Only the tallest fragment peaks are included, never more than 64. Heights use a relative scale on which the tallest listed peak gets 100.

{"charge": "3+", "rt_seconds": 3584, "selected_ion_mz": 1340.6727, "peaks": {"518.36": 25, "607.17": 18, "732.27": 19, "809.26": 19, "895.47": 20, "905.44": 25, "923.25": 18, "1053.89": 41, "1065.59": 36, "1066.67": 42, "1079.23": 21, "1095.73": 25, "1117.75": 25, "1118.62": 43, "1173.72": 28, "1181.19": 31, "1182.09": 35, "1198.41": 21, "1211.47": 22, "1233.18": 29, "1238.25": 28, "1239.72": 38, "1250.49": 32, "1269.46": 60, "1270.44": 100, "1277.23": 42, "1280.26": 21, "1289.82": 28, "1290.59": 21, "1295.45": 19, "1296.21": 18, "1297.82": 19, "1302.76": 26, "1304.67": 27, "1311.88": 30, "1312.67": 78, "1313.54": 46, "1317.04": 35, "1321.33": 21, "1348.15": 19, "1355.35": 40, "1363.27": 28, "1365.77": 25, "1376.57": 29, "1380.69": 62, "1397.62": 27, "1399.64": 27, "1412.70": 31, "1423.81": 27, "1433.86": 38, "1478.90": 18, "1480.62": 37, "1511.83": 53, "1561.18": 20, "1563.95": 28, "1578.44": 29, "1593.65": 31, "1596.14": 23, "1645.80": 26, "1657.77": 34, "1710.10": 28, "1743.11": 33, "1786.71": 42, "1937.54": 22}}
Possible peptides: {"TDIVM[Oxidation]DIGHSINPALDVGQIEGAFIQGM[Oxidation]GLYTIEELK": "90%"}
Mods: oxidation on M5 and oxidation on M28; Formula: C177H283N43O59S2; Precursor mass error: +1.4 ppm; Explained intensity: 32%; Bonds covered: 12 of 36; Neutral mass: 4018.996 Da; Residues whose order the peaks leave open: T1-H9, S10-I11, N12-A14, D16-A23, F24-I25, G27-M28, G29-L30, T32-I33, E34-L36
Explained peaks:
518.36 → y4
732.27 → y6
895.47 → y7
1065.59 → y9
1269.46 → y11
1397.62 → y12
1657.77 → y14
1270.44 → y23++
1511.83 → y28++
1198.41 → b11
1480.62 → b14
1593.65 → b15
1182.09 → b23++
1311.88 → b25++
1376.57 → b26++
1937.54 → b36++
1295.45 → b12-NH3
1053.89 → b20++ or y29+++

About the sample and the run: The material is from Equus caballus. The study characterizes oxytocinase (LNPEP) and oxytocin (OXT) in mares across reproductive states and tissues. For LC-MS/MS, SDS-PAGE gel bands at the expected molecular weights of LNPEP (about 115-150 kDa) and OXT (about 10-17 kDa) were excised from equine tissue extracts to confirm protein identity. The sample was digested using trypsin. Instrument | Orbitrap Fusion. The fragment scans are low resolution (about ±0.5 m/z).